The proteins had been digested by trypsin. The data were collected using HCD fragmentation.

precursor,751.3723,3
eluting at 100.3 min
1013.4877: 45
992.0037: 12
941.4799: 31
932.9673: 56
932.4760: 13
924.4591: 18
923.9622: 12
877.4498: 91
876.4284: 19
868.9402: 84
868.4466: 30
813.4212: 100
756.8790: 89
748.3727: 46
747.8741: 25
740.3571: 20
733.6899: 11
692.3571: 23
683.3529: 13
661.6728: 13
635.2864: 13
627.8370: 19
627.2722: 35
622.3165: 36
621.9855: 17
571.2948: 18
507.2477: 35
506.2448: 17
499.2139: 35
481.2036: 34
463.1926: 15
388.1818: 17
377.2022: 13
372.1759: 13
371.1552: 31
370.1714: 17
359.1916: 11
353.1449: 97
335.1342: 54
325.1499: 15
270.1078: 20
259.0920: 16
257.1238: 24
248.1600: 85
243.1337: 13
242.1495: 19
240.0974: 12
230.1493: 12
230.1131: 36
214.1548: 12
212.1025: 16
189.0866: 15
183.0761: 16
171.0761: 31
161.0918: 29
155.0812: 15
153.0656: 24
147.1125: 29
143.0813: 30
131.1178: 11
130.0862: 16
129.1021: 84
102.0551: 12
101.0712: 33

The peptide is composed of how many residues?
Peptide length = 19 residues.

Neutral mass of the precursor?
Evaluating 3 × (m/z − 1.00728) gives 2251.095 Da.

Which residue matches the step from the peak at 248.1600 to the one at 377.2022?
The step is 129.0422; glutamate (E) has residue mass 129.0426 and matches it.

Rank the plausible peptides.
* (pyro)-QASTQQIEELKHQLEEETK, probability 99%

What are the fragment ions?
y13²⁺ at 813.4212, b4-H2O at 353.1449, y14²⁺ at 877.4498, y12²⁺ at 756.8790, y2 at 248.1600, y14-NH3²⁺ at 868.9402, y1-H2O at 129.1021, y15-NH3²⁺ at 932.9673, y6 at 748.3727, y8 at 1013.4877, TQ internal at 230.1131, b5 at 499.2139, b6 at 627.2722, y8²⁺ at 507.2477, b5-H2O at 481.2036, immonium Q at 101.0712, ST-H2O internal at 171.0761, b4 at 371.1552, y15²⁺ at 941.4799, y14-H2O²⁺ at 868.4466, ST-CO internal at 161.0918, y1 at 147.1125, y12-H2O²⁺ at 747.8741, QQ internal at 257.1238, y11²⁺ at 692.3571, b7 at 740.3571, b3 at 270.1078, y10²⁺ at 627.8370, QI internal at 242.1495, y7 at 876.4284, y9²⁺ at 571.2948, ASTQ internal at 388.1818, y4 at 506.2448, y1-NH3 at 130.0862, b2 at 183.0761, EE internal at 259.0920, TQ-H2O internal at 212.1025, a2 at 155.0812, ST internal at 189.0866, IE internal at 243.1337, IEE internal at 372.1759, y3 at 377.2022, y11-H2O²⁺ at 683.3529, y5 at 635.2864, y15-H2O²⁺ at 932.4760, y16³⁺ at 661.6728, y2-H2O at 230.1493, y16²⁺ at 992.0037, immonium E at 102.0551, QI-CO internal at 214.1548, y3-H2O at 359.1916